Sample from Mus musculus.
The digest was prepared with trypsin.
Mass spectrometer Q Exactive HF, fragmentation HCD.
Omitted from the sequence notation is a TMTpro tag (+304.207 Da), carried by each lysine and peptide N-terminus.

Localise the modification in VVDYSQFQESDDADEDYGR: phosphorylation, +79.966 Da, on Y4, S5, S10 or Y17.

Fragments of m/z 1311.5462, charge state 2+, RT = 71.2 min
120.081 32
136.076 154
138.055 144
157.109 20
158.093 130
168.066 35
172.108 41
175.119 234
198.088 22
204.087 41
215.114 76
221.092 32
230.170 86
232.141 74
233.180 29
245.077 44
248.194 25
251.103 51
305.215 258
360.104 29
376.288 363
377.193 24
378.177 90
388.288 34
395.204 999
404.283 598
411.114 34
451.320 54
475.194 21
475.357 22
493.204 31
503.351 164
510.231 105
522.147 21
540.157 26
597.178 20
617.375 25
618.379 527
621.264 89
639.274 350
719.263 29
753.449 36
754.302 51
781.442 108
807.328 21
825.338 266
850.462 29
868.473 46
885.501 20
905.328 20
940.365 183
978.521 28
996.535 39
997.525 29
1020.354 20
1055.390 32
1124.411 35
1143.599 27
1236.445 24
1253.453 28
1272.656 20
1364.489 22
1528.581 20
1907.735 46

Modification at S10 explains b5 at 868.473, b6 at 996.535 and b7 at 1143.599; modification at S5 does not. The assignment to S10 agrees with b4 at 781.442, b5 at 868.473 and b6 at 996.535, while the assignment to Y4 does not. It is S10, and not Y17, that fits y3 at 395.204, y5 at 639.274 and y7 at 825.338. The location is S10: VVDYSQFQES[Phospho]DDADEDYGR.

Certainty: near certain
Peak labels: 395.20 is y3 | 404.28 is b1 | 618.38 is b3 | 376.29 is a1 | 639.27 is y5 | 825.34 is y7 | 305.22 is intact tag | 175.12 is y1 | 940.37 is y8 | 503.35 is b2 | 136.08 is imm Y | 158.09 is y1-NH3 | 781.44 is b4 | 510.23 is y4 | 378.18 is y3-NH3 | 621.26 is y5-H2O | 215.11 is y2-NH3 | 232.14 is y2 | 754.30 is y6 | 251.10 is internal YS | 868.47 is b5 | 245.08 is internal DE | 996.54 is b6 | 753.45 is a4 | 1124.41 is y10-H3PO4 | 1055.39 is y9 | 120.08 is imm F | 221.09 is internal YG | 493.20 is y4-NH3 | 360.10 is internal DED | 850.46 is b5-H2O | 1253.45 is y11-H3PO4 | 978.52 is b6-H2O | 1143.60 is b7 | 377.19 is y3-H2O | 475.36 is a2 | 807.33 is y7-H2O | 1528.58 is y13-H3PO4 | 157.11 is y1-H2O